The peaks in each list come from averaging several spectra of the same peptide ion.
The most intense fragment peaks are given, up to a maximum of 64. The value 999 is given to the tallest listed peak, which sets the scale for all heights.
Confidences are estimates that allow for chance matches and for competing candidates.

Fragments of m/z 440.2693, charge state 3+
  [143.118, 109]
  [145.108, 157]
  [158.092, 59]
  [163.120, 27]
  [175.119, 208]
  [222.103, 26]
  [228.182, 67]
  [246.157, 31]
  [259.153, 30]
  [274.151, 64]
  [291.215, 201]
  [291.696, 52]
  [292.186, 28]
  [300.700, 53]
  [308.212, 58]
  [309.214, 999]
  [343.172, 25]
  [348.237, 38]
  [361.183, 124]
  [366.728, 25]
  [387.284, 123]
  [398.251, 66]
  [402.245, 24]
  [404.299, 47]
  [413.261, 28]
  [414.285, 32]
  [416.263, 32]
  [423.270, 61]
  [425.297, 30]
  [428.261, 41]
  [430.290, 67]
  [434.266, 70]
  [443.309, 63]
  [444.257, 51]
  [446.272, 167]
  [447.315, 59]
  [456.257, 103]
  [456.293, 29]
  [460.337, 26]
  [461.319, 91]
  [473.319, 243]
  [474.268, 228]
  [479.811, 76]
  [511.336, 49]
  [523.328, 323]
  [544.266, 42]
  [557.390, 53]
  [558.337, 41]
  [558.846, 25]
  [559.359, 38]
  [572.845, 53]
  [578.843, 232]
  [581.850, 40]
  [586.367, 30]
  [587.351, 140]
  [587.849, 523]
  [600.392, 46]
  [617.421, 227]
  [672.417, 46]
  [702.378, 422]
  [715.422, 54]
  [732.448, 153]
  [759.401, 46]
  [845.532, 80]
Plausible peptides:
#1 (itraq4)-ESLIDGIK(itraq4)R, 99%
Calculated monoisotopic mass: 1317.7860 Da; Intensity explained: 63%; Backbone bonds with an ion: 8 of 8
Peak assignments: 175.119 -> y1 +R, 447.315 -> y2 +K(itraq4), 617.421 -> y4 +GI, 309.214 -> y4²⁺, 732.448 -> y5 +D, 366.728 -> y5²⁺, 845.532 -> y6 +I, 423.270 -> y6²⁺, 479.811 -> y7²⁺ +L, 523.328 -> y8²⁺ +S, 274.151 -> b1 +(itraq4)-E, 361.183 -> b2 +S, 474.268 -> b3 +L, 587.351 -> b4 +I, 702.378 -> b5 +D, 759.401 -> b6 +G, 572.845 -> b8²⁺ +IK(itraq4), 158.092 -> y1-NH3, 430.290 -> y2-NH3, 600.392 -> y4-NH3, 300.700 -> y4-NH3²⁺, 715.422 -> y5-NH3, 343.172 -> b2-H2O, 456.257 -> b3-H2O, 246.157 -> a1, 446.272 -> a3, 559.359 -> a4, 434.266 -> p-H2O³⁺, 443.309 -> GIK(itraq4) internal, 558.337 -> DGIK(itraq4) internal, 145.108 -> intact tag

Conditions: Organism of origin: Plasmodium falciparum. The method of fragmentation was HCD.